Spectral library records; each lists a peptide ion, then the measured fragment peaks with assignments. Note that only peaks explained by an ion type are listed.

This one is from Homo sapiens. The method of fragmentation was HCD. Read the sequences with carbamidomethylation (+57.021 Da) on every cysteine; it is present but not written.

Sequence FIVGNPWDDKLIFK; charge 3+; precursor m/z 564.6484
  120.082 841 <immonium F>
  129.104 81 <y1-18>
  147.115 73 <y1>
  233.167 1000 <a2>
  261.161 248 <b2>
  284.142 68 <PW internal>
  294.184 212 <y2>
  581.324 785 <y9^2>
  638.348 79 <y10^2>
  666.858 94 <y11^2>
  716.392 448 <y12^2>
  772.941 88 <y13^2>
  878.507 284 <y7>
  1161.633 240 <y9>
Certainty: 99%

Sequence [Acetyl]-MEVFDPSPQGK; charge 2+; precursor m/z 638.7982
  120.081 78 <immonium F>
  129.102 66 <y1-18>
  146.064 165 <a1>
  147.113 19 <y1>
  157.098 17 <PS-28 internal>
  174.058 426 <b1>
  185.092 26 <PS internal>
  201.124 123 <EV-28 internal>
  204.134 70 <y2>
  226.119 84 <PQ internal>
  229.118 48 <EV internal>
  263.102 52 <FD internal>
  283.141 22 <PQG internal>
  303.101 710 <b2>
  307.168 37 <y6^2>
  315.166 23 <y3-17>
  332.193 17 <y3>
  362.172 37 <VFD internal>
  374.174 78 <a3>
  402.170 196 <b3>
  410.203 35 <PSPQ internal>
  411.238 47 <y4-18>
  412.224 24 <y4-17>
  429.246 521 <y4>
  491.213 21 <EVFD internal>
  498.269 21 <y5-18>
  516.279 85 <y5>
  595.320 72 <y6-18>
  613.331 1000 <y6>
  728.358 229 <y7>
  875.427 405 <y8>
  974.496 96 <y9>
  1103.542 22 <y10>
Certainty: 99%

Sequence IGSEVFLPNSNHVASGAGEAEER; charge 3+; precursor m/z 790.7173
  171.113 82 <b2>
  258.145 81 <b3>
  304.161 94 <y2>
  316.152 71 <SEV internal>
  369.175 82 <b4-18>
  373.172 138 <GSEV internal>
  387.187 97 <b4>
  550.238 81 <PNSNH internal>
  633.327 100 <b6>
  649.307 86 <PNSNHV internal>
  804.355 110 <y16-17^2>
  812.868 1000 <y16^2>
  818.369 82 <y8>
  869.407 248 <y17^2>
  905.393 183 <y9>
  942.945 441 <y18^2>
  976.432 378 <y10>
  992.476 136 <y19^2>
  1075.510 139 <y11>
  1212.567 70 <y12>
  1624.733 86 <y16>
Certainty: 99%

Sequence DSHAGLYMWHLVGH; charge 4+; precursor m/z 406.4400
  110.071 624 <immonium H>
  136.075 1000 <immonium Y>
  156.076 344 <y1>
  159.091 248 <immonium W>
  213.098 261 <y2>
  251.150 89 <HL internal>
  281.658 236 <y5^2>
  312.166 195 <y3>
  324.145 109 <WH internal>
  340.124 98 <b3>
  374.701 127 <y6^2>
  411.162 65 <b4>
  425.251 151 <y4>
  455.185 72 <MWH internal>
  468.183 261 <b5>
  553.274 69 <a6>
  562.309 181 <y5>
  581.264 109 <b6>
  748.390 84 <y6>
Certainty: 90%

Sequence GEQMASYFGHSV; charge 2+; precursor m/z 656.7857
  101.071 1000 <immonium Q>
  102.055 68 <immonium E>
  104.053 292 <immonium M>
  110.071 413 <immonium H>
  120.081 128 <immonium F>
  136.076 746 <immonium Y>
  159.076 511 <a2>
  187.071 839 <b2>
  195.088 259 <GH internal>
  258.108 143 <EQ internal>
  260.106 129 <QM internal>
  315.129 960 <b3>
  324.168 138 <y3-18>
  342.182 259 <y3>
  399.196 353 <y4>
  446.171 74 <b4>
  546.267 398 <y5>
  554.746 179 <y10-18^2>
  778.354 148 <y7-18>
  796.361 446 <y7>
  849.384 178 <y8-18>
  867.399 543 <y8>
  998.447 366 <y9>
Certainty: 99%

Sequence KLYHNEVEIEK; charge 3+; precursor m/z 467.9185
  102.055 332 <immonium E>
  110.071 459 <immonium H>
  129.102 1000 <y1-18>
  130.086 424 <y1-17>
  136.076 812 <immonium Y>
  147.113 537 <y1>
  201.123 139 <EV-28 internal>
  229.118 96 <EV internal>
  258.145 256 <y2-18>
  276.158 230 <y2>
  301.130 117 <YH internal>
  320.166 138 <b5-17^2>
  384.686 181 <b6-17^2>
  389.237 98 <y3>
  462.241 311 <precursor-17^3>
  499.251 203 <y8^2>
  500.264 142 <y4-18>
  501.249 110 <y4-17>
  507.256 134 <b8^2>
  518.282 166 <y4>
  580.778 145 <y9^2>
  617.355 152 <y5>
  637.319 126 <y10^2>
  860.435 189 <y7>
  1013.501 98 <b8>
Certainty: 99%